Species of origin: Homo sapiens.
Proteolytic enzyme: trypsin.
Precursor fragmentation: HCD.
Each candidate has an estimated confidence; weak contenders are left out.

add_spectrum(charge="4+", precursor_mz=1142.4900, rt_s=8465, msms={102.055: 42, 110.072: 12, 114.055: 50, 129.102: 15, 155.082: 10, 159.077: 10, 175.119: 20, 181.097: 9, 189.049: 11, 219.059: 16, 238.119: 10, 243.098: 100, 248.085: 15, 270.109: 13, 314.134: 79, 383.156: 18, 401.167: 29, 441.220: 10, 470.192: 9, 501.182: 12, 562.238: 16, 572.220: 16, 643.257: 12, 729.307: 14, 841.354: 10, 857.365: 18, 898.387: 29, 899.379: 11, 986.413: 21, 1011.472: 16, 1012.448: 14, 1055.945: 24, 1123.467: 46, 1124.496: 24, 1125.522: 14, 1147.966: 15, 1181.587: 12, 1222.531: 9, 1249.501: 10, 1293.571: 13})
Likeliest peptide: MAEASSDPGAEEREELLGPTAQWSVEDEEEAVHEQC(cam)QHER isolated at M+1 [30%] / MAEASSDPGAEEREELLGPTAQ(deam)WSVEDEEEAVHEQC(cam)QHER [30%] / anything else [40%]
Precursor neutral mass: 4565.931 Da (M+1 peak)
Explained peaks for the first candidate: y8 1123.467 | E immonium 102.055 | y17^2+ 1055.945 | y7 986.413 | y1 175.119 | y6 857.365 | y8^2+ 562.238 | y5 729.307 | DPG internal 270.109 | y10 1293.571 | H immonium 110.072 | y3 441.220 | y9 1222.531